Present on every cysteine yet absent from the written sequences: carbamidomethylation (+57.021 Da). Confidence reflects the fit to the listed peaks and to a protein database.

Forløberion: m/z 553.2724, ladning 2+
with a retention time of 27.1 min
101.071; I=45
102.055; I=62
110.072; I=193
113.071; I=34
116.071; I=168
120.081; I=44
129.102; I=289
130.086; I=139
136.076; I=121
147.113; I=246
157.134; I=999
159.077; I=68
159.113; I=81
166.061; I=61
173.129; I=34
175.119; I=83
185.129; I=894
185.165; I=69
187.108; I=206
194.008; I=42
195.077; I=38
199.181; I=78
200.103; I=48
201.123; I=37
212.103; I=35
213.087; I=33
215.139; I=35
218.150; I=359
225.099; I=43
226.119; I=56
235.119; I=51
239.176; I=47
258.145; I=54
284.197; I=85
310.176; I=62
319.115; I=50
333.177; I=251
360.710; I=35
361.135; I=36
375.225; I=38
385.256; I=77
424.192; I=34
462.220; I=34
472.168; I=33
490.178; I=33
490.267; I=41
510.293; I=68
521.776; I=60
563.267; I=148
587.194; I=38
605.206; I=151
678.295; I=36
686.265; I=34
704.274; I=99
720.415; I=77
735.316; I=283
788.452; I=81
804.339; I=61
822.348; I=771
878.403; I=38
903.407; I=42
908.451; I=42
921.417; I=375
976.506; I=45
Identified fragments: y(1) at 147.113 | y(2) at 218.150 | y(3) at 333.177 | y(4) at 462.220 | y(5) at 563.267 | y(6) at 678.295 | y(7) at 735.316 | y(8) at 822.348 | y(9) at 921.417 | b(2) at 185.129 | b(3) at 284.197 | y(1)-H2O at 129.102 | y(1)-NH3 at 130.086 | y(2)-NH3 at 201.123 | y(8)-H2O at 804.339 | y(9)-H2O at 903.407 | a(2) at 157.134 | VS-CO internal at 159.113 | VS internal at 187.108 | SGDT internal at 361.135 | imm(E) at 102.055
Leading candidate: ALVSGDTEN[+0.9840]AK
Confidence: 99%
Close rivals: none close
PTMs: deamidation on N9; Elemental formula: C45H76N12O20; Precursor error: +0.3 ppm; Share of listed intensity explained: 67%; Backbone bonds with an ion: 9 of 10; Organism: Homo sapiens; Neutral mass: 1104.530 Da

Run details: In terms of species, the sample is from Homo sapiens. Fragment ions were generated by HCD.